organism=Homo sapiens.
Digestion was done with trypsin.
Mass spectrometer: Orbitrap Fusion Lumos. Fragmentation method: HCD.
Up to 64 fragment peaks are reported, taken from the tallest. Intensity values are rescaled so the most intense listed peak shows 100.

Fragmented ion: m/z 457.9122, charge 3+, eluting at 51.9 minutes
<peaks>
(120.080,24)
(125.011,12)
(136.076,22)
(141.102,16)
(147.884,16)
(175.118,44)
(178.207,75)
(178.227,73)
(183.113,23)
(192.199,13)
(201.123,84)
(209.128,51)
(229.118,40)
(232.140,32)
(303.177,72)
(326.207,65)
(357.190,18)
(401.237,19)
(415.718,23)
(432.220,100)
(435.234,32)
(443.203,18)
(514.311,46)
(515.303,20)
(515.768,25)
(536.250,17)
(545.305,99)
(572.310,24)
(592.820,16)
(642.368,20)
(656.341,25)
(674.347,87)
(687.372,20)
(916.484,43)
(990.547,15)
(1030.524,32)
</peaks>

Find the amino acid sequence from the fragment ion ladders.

From precursor m/z 457.9122 and charge 3+, the neutral mass comes to 1370.715 Da.

y ladder from the C-terminus, baseline water + proton = 19.018:
y1 175.118: +156.100 = R
y2 303.177: +128.059 = Q
y3 432.220: +129.043 = E
y4 545.305: +113.085 = L/I
y5 674.347: +129.042 = E
y? 916.484: +242.137 = a gap consistent with E + L/I, or K + N
y? 1030.524: +114.040 = N
From the last y ion to the whole peptide (MH+): 341.20 = a gap (residues unknown)

Result: <gap 341.20>N<gap 242.137>ELEQR, incomplete where a mass is shown. I and L are not distinguished.

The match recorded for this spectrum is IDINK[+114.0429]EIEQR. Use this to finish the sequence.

- IDI: calculated 341.195, observed 341.20
- K[+114.0429]: calculated 242.138, observed 242.137
Peptide mass: 1370.715 Da (calculated).

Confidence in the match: near certain, 99%
Explained peaks:
y1: 175.118
a2: 201.123
b2: 229.118
y2: 303.177
int. NK[+114.0429]: 357.190
y3: 432.220
y7++: 515.768
y4: 545.305
y8++: 572.310
y5-H2O: 656.341
y5: 674.347
y6: 916.484
y7: 1030.524